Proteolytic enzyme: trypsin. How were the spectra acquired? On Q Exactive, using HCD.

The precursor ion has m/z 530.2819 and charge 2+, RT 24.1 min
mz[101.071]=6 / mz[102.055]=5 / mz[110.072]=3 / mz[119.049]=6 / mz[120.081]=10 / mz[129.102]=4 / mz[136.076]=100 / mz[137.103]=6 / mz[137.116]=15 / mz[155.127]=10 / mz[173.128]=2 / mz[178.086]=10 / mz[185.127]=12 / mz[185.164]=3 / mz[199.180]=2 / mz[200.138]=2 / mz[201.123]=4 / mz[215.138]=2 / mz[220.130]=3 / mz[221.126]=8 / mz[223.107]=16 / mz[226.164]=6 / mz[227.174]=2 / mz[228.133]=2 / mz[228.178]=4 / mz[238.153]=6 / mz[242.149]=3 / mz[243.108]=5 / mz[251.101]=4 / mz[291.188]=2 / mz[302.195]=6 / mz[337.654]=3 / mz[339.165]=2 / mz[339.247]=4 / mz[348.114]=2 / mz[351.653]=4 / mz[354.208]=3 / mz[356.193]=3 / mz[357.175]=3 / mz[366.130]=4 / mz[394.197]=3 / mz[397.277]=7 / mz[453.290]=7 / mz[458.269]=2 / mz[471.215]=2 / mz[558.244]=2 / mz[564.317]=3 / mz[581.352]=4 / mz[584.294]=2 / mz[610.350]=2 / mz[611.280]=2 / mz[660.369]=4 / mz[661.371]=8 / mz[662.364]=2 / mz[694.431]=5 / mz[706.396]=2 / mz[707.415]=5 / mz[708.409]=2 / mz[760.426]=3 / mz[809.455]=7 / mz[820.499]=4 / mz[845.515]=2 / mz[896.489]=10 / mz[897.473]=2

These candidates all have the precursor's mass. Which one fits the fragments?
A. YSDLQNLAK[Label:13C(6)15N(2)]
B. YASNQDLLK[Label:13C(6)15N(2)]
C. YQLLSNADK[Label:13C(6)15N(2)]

(A)
Matches among the b and y ions: 10 for A, 2 for B and 2 for C.

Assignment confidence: almost certain
Annotation: imm(Q) = 101.071; imm(Y) = 136.076; y1-18 = 137.116; y1 = 155.127; int LA = 185.127; int NL-28 = 200.138; a2 = 223.107; y2 = 226.164; int NL = 228.133; int LQ = 242.149; int QN = 243.108; b2 = 251.101; y3 = 339.247; b3-18 = 348.114; int LQN = 356.193; int DLQ = 357.175; b3 = 366.130; y4 = 453.290; int DLQN = 471.215; y5-17 = 564.317; y5 = 581.352; y6 = 694.431; y7 = 809.455; y8 = 896.489